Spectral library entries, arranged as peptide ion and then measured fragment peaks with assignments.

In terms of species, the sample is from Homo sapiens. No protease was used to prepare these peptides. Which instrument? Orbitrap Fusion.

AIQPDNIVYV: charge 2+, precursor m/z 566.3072
84.045 / 46 <immonium Q-NH3>
86.097 / 188 <immonium L/I>
101.072 / 77 <immonium Q>
118.087 / 108 <y1>
136.077 / 697 <immonium Y>
157.135 / 97 <a2>
173.483 / 49
185.130 / 58 <b2>
213.089 / 54 <internal-PD>
235.146 / 50
263.141 / 33 <y2-H2O>
281.152 / 582 <y2>
313.190 / 101 <b3>
327.133 / 178 <internal-PDN>
380.221 / 26 <y3>
412.223 / 59
438.166 / 29
440.218 / 126 <internal-PDNI>
522.266 / 39
539.287 / 100 <internal-PDNIV>
550.269 / 28
551.252 / 79
568.278 / 34
610.327 / 28
639.315 / 87 <b6>
649.332 / 24
667.347 / 28
702.351 / 30 <internal-PDNIVY>
723.406 / 38
735.375 / 34 <b7-NH3>
752.401 / 246 <b7>
819.430 / 137 <y7>
830.407 / 24
833.459 / 33 <b8-H2O>
834.444 / 167 <b8-NH3>
851.469 / 999 <b8>
997.501 / 35 <b9-NH3>
1014.534 / 390 <b9>
1130.683 / 51
1131.515 / 50
Confidence: confident, 99%

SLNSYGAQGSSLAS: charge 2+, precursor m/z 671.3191
106.049 / 62 <y1>
136.075 / 82 <immonium Y>
159.076 / 55 <y2-H2O>
173.128 / 277 <a2>
173.485 / 165
177.087 / 196 <y2>
185.128 / 65 <internal-LA>
201.123 / 175 <b2>
257.196 / 59
315.166 / 89 <b3>
361.026 / 60
402.199 / 105 <b4>
416.212 / 50
521.255 / 150 <y6>
547.251 / 170 <b5-H2O>
565.263 / 96 <b5>
574.272 / 233
604.274 / 58 <b6-H2O>
649.314 / 200 <y7>
658.282 / 49
675.308 / 88 <b7-H2O>
680.707 / 65
693.319 / 129 <b7>
777.373 / 179 <y9>
821.382 / 112 <b8>
940.438 / 128 <y10>
947.416 / 98 <b10-H2O>
965.435 / 66 <b10>
1016.442 / 82
1017.433 / 49
1027.465 / 76 <y11>
1034.450 / 187 <b11-H2O>
1052.466 / 81 <b11>
1147.539 / 232 <b12-H2O>
1165.547 / 515 <b12>
1171.492 / 53
1218.576 / 109 <b13-H2O>
1236.583 / 999 <b13>
1323.613 / 638
1341.614 / 590
Confidence: confident, 99%

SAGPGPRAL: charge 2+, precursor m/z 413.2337
72.080 / 22
84.081 / 15
86.096 / 30 <immonium L/I>
110.071 / 11
113.071 / 10
115.086 / 11
120.081 / 13
127.087 / 112 <internal-GP-CO>
129.102 / 15
131.081 / 215 <a2>
132.102 / 10 <y1>
155.081 / 68 <internal-GP>
159.076 / 146 <b2>
173.103 / 27
173.480 / 29
212.103 / 16 <internal-GPG>
216.098 / 47 <b3>
237.135 / 20
294.156 / 27
365.193 / 13
369.717 / 14 <y8²⁺>
399.253 / 12
400.230 / 24
439.266 / 10 <y4-NH3>
456.293 / 126 <y4>
496.272 / 32
513.315 / 433 <y5>
554.306 / 23
610.367 / 629 <y6>
649.379 / 40
650.364 / 14 <y7-NH3>
667.389 / 999 <y7>
685.410 / 17
738.424 / 11 <y8>
807.446 / 110
825.458 / 458 <p>
Confidence: confident, 99%

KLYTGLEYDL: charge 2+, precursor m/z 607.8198
86.094 / 101
120.080 / 36
129.102 / 49
132.102 / 116 <y1>
136.075 / 181 <immonium Y>
173.485 / 64
201.123 / 47
225.043 / 22
229.118 / 29 <y2-H2O>
239.095 / 54
247.108 / 24 <internal-YT-H2O>
247.129 / 123 <y2>
249.159 / 20
265.118 / 22 <internal-YT>
279.098 / 64 <internal-YD>
300.155 / 19 <internal-GLE>
319.110 / 26
405.251 / 42 <b3>
410.193 / 41 <y3>
506.299 / 32 <b4>
539.236 / 27 <y4>
542.273 / 144 <b9²⁺>
563.319 / 20 <b5>
648.408 / 22 <a6>
659.354 / 38
676.404 / 109 <b6>
679.291 / 25
770.356 / 29
772.437 / 48
787.437 / 22 <b7-H2O>
805.448 / 280 <b7>
810.388 / 33 <y7>
938.493 / 23
940.515 / 21 <a8>
954.530 / 24
968.510 / 275 <b8>
973.441 / 27
1083.539 / 473 <b9>
1196.625 / 102
1214.631 / 999 <p>
Confidence: confident, 99%